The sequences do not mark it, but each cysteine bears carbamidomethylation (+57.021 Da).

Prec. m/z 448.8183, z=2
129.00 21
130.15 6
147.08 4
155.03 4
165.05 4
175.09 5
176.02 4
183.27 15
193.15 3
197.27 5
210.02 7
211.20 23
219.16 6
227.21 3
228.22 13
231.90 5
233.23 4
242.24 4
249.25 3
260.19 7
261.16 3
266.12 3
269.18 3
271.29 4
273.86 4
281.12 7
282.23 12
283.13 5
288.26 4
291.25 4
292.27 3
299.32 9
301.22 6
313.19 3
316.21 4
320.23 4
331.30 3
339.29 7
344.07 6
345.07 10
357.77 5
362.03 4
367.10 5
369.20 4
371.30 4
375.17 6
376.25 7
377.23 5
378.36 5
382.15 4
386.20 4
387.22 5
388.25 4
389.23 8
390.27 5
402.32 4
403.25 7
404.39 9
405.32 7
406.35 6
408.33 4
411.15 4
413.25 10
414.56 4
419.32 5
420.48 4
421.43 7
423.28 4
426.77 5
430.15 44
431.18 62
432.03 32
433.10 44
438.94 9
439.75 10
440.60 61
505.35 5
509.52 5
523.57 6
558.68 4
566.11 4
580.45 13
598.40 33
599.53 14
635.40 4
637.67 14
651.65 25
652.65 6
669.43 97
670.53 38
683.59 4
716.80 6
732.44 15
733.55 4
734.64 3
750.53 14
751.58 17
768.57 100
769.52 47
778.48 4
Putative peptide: KVAPLKIK, probability 98%
Chemical formula: C43H81N11O9 | Theoretical neutral mass: 895.6219 Da | Mass error: +0.2 ppm | Explained intensity: 41% | Cleavages seen: 5 of 7 | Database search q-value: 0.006 | Order not shown by the fragments: P4-K6
Marked peaks: y1 = 147.08, b2-NH3 = 211.20, b2 = 228.22, y2 = 260.19, a3 = 271.29, b3-NH3 = 282.23, b3 = 299.32, y3-NH3 = 371.30, parent-H2O++ = 439.75, y5-H2O = 580.45, y5 = 598.40, y5 M+1 = 599.53, y6 = 669.43, y6 M+1 = 670.53, b7-H2O = 732.44, b7 = 750.53, y7-NH3 = 751.58, y7 = 768.57, y7 M+1 = 769.52

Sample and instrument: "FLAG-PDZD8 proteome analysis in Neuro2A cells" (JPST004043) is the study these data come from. Derived from Mus musculus. The study identifies proteins that bind PDZD8 in mouse Neuro2A cells. FLAG-PDZD8 complexes were purified with anti-FLAG antibody from cells stably expressing FLAG-PDZD8 or a control vector, and peptides found in the control were subtracted from those in the FLAG-PDZD8 pull-down. The sample: strain: Neuro2A; material: anti-FLAG immunoprecipitate from whole cell extract; extract: anti-FLAG affinity purification, SDS-PAGE. Digestion was done with trypsin. The instrument used was LTQ Orbitrap. Expect fragment mass errors of up to 0.5 m/z.